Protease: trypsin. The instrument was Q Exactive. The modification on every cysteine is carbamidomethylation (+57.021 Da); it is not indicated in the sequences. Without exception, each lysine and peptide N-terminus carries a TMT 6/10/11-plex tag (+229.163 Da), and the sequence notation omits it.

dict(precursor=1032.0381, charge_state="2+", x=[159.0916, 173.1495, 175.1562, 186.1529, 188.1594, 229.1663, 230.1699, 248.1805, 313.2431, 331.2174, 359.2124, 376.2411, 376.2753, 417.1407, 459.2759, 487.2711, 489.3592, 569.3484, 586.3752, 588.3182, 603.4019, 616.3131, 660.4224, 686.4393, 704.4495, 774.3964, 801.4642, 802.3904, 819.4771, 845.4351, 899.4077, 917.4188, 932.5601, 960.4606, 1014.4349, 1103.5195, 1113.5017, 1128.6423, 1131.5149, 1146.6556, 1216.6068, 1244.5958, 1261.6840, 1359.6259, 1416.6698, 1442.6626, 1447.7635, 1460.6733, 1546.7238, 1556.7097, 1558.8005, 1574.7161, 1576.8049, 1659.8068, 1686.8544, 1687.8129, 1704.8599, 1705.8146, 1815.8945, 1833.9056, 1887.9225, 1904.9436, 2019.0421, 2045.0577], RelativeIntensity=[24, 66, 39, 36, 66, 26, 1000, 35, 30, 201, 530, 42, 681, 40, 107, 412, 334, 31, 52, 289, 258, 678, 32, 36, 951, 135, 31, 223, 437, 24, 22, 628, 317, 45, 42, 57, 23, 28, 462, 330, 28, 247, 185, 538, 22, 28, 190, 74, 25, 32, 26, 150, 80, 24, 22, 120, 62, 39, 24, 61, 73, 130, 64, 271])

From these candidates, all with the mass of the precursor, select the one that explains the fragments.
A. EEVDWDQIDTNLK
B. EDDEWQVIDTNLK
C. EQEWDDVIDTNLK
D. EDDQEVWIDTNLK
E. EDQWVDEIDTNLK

Select C (EQEWDDVIDTNLK).

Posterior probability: 0.99
Peak identities: {"159.0916": "Imm-W", "230.1699": "cleaved tag", "331.2174": "a1", "359.2124": "b1", "376.2753": "y1", "417.1407": "WDD internal", "459.2759": "a2", "487.2711": "b2", "489.3592": "y2", "586.3752": "y3-17", "588.3182": "a3", "603.4019": "y3", "616.3131": "b3", "686.4393": "y4-18", "704.4495": "y4", "774.3964": "a4", "801.4642": "y5-18", "802.3904": "b4", "819.4771": "y5", "899.4077": "b5-18", "917.4188": "b5", "932.5601": "y6", "1014.4349": "b6-18", "1103.5195": "a7", "1113.5017": "b7-18", "1128.6423": "y8-18", "1131.5149": "b7", "1146.6556": "y8", "1216.6068": "a8", "1244.5958": "b8", "1261.6840": "y9", "1359.6259": "b9", "1442.6626": "b10-18", "1447.7635": "y10", "1460.6733": "b10", "1546.7238": "a11", "1556.7097": "b11-18", "1558.8005": "y11-18", "1574.7161": "b11", "1576.8049": "y11", "1659.8068": "a12", "1686.8544": "y12-18", "1687.8129": "b12", "1704.8599": "y12"}